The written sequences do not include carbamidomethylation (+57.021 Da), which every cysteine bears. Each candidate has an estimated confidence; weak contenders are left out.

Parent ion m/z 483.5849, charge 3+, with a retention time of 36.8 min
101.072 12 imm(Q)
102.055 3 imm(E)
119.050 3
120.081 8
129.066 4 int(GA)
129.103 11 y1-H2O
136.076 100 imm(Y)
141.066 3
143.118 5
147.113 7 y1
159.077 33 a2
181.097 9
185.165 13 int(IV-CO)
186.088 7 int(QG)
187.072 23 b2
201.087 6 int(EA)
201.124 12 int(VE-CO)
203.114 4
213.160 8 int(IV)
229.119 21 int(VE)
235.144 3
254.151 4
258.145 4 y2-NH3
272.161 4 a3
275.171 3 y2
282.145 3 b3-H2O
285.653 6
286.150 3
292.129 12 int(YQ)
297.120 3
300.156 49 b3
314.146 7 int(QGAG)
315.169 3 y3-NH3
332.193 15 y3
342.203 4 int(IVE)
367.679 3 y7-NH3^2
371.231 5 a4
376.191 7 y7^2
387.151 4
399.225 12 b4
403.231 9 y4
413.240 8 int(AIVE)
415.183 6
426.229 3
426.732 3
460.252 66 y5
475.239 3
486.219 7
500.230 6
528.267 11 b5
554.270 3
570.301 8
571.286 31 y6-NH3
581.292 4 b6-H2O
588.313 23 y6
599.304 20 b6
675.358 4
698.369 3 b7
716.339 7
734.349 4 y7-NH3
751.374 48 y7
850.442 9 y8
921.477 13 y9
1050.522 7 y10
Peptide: DAIVEAVYQGAGQK [0.99]
Elemental formula: C63H101N17O22
Error: +1.5 ppm
Share of listed intensity explained: 86%
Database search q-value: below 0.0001
Source protein: ABC transporter substrate-binding protein (GPY51_08030, A0A6L9JHH2)
Protein positions: 320-333
Order not shown by the fragments: D1-A2

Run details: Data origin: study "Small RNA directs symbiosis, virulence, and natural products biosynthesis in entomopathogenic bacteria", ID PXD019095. The material is from Photorhabdus laumondii. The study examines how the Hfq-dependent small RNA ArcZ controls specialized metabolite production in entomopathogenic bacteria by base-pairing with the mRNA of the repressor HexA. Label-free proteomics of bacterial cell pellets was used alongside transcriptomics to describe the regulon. Digestion enzyme: trypsin. Instrument = Q Exactive.